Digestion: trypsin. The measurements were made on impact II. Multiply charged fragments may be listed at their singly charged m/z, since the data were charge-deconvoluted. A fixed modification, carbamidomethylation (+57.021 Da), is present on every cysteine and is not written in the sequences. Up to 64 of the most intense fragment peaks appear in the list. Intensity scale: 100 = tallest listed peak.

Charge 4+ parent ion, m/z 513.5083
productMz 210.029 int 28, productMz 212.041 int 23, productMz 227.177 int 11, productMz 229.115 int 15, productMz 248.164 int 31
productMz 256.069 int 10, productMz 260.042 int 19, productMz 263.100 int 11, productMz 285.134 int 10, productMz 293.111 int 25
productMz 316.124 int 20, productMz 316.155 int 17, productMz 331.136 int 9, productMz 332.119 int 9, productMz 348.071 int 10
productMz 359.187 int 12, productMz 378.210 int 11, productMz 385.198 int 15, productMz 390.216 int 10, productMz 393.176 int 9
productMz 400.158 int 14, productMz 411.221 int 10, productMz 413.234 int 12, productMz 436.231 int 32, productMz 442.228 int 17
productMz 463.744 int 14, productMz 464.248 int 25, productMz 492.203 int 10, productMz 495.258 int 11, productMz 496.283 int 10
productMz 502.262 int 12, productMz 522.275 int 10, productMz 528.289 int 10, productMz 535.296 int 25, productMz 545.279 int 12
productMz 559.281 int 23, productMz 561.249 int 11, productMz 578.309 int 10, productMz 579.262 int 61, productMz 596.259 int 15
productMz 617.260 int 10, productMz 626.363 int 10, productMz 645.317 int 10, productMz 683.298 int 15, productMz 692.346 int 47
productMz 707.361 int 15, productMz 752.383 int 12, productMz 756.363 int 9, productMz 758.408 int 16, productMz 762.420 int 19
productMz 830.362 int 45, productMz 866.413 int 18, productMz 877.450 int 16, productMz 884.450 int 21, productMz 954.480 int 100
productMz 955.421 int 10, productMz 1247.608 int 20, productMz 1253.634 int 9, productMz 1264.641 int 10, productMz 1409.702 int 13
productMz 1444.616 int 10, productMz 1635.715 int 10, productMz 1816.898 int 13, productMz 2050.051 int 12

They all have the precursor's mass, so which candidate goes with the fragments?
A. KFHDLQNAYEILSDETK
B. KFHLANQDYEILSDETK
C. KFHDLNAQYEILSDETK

A, peptide KFHDLQNAYEILSDETK.

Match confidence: very strong, 99%
Fragment annotation:
  248.164 y(2)
  359.187 y(3)-H2O
  385.198 b(6)^2+
  413.234 b(3)
  442.228 b(7)^2+
  559.281 b(9)^2+
  561.249 y(5)-H2O
  579.262 y(5)
  692.346 y(6)
  752.383 b(6)-NH3
  866.413 b(7)-NH3
  954.480 b(8)